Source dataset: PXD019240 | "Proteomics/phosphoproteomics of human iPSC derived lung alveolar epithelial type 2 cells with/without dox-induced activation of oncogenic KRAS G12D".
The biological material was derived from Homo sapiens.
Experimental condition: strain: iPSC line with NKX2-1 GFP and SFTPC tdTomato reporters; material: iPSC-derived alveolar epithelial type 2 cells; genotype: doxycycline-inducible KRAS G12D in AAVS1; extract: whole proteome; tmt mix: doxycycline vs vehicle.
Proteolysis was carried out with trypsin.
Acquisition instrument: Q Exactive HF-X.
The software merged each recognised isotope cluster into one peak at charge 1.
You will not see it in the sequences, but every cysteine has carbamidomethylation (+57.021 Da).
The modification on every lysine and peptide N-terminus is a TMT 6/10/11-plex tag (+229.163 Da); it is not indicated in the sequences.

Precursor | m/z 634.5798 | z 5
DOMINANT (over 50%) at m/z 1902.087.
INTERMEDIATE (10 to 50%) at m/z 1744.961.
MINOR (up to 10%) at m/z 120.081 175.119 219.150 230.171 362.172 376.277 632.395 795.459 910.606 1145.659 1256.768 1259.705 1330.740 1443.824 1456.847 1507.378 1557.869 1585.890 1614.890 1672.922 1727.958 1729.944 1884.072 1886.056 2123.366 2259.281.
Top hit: NMSQEQVAQKLAKDPKPAIR
Confidence: 0.60
Other contenders: none in contention
Measured neutral mass: 3167.863 Da
Fragment annotation:
175.12  y1
230.17  cleaved tag
910.61  y6
2123.37  y13
2259.28  b14